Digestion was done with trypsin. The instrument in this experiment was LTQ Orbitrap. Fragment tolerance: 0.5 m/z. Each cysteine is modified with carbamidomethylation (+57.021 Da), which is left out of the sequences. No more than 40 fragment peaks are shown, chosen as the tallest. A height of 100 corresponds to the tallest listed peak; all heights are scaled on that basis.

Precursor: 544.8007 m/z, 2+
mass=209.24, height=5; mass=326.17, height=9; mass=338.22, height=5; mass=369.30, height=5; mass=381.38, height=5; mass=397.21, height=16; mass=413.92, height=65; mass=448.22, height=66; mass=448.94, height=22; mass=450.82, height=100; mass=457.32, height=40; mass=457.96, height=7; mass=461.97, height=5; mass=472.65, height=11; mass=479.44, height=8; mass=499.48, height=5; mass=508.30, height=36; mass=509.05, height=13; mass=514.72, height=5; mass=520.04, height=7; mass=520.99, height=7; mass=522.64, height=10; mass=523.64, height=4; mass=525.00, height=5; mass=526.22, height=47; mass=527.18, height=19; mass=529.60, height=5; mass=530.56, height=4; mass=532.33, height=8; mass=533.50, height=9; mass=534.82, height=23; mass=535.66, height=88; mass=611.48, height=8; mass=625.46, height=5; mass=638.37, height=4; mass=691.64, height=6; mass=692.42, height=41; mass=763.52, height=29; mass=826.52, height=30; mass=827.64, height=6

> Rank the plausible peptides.
MGHAGAIIAGGK[+6.0201] - firm

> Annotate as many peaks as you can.
326.17 b3 | 338.22 y4 | 369.30 a4 | 397.21 b4 | 450.82 y10++ | 479.44 y11++ | 535.66 prec-H2O++ | 638.37 b7 | 692.42 y8 | 763.52 y9

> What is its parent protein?
Succinate--CoA ligase [ADP/GDP-forming] subunit alpha, mitochondrial (Suclg1, Q9WUM5), residues 297 to 308.

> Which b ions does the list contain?
b3, b4 and b7.

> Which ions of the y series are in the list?
y4, y8, y9, y10 and y11.

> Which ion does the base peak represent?
The m/z 450.82 peak is y10++, meaning the last 10 residues (HAGAIIAGGK), charge 2+.